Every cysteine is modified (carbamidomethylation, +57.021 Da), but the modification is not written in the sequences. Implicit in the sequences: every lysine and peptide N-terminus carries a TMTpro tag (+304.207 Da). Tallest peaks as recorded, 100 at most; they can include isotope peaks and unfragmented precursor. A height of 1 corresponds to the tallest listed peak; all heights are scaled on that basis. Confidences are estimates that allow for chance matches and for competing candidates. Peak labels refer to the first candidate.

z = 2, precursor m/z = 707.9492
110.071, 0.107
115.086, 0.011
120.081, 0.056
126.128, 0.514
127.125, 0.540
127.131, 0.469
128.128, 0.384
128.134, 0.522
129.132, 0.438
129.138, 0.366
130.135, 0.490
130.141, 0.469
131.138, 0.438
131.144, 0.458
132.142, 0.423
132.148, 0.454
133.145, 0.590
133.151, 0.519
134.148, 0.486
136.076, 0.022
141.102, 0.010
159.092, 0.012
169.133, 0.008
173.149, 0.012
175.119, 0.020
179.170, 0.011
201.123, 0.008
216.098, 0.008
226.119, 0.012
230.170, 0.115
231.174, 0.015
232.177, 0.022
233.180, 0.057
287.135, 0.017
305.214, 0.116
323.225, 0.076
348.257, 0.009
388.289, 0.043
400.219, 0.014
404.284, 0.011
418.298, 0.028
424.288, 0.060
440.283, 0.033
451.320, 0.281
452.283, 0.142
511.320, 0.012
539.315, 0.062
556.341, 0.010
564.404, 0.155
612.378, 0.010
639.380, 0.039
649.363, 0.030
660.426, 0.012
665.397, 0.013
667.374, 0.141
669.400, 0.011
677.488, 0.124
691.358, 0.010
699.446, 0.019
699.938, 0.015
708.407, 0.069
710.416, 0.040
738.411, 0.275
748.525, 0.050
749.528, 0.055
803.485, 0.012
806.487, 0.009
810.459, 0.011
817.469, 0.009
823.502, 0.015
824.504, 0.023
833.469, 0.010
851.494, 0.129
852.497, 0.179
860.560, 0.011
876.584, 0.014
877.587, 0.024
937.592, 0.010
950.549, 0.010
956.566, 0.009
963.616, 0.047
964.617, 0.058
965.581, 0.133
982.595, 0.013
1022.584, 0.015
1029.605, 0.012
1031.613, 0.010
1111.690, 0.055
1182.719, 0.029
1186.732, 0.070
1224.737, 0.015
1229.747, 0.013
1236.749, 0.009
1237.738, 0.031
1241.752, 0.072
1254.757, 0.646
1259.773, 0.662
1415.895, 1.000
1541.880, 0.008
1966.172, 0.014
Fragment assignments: 451.32 = y1 +K, 564.40 = y2 +L, 677.49 = y3 +L, 748.53 = y4 +A, 876.58 = y5 +Q, 963.62 = y6 +S, 452.28 = b1 +F, 539.32 = b2 +S, 667.37 = b3 +Q, 738.41 = b4 +A, 851.49 = b5 +L, 649.36 = b3-H2O, 424.29 = a1, 511.32 = a2, 639.38 = a3, 710.42 = a4, 823.50 = a5, 287.14 = internal-SQA, 400.22 = internal-SQAL, 120.08 = Imm-F, 305.21 = cleaved tag, 126.13 = tag reporter, 127.13 = tag reporter, 127.13 = tag reporter, 128.13 = tag reporter, 128.13 = tag reporter, 129.13 = tag reporter, 129.14 = tag reporter, 130.14 = tag reporter, 130.14 = tag reporter, 131.14 = tag reporter, 131.14 = tag reporter, 132.14 = tag reporter, 132.15 = tag reporter, 133.15 = tag reporter, 133.15 = tag reporter, 134.15 = tag reporter
ID: FSQALLK
Probability correct: 99%
Mass error: -0.2 ppm | Intensity explained: 70% | Backbone bonds with an ion: 6 of 6 | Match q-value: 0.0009 | Protein match: Phosphatidylinositol 3-kinase catalytic subunit type 3 (Pik3c3, O88763) | Observed mass: 1413.884 Da | Order not shown by the fragments: none

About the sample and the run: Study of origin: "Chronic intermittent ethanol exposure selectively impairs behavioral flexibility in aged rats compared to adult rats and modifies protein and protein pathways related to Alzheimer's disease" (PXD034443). Sample from Rattus norvegicus. Sample conditions: material: hippocampus; time: young adult (8 weeks old at start); tmt mix: ethanol gavage and water gavage rats; fraction: 20. Protein digestion was performed with trypsin. Data were collected on Q Exactive HF.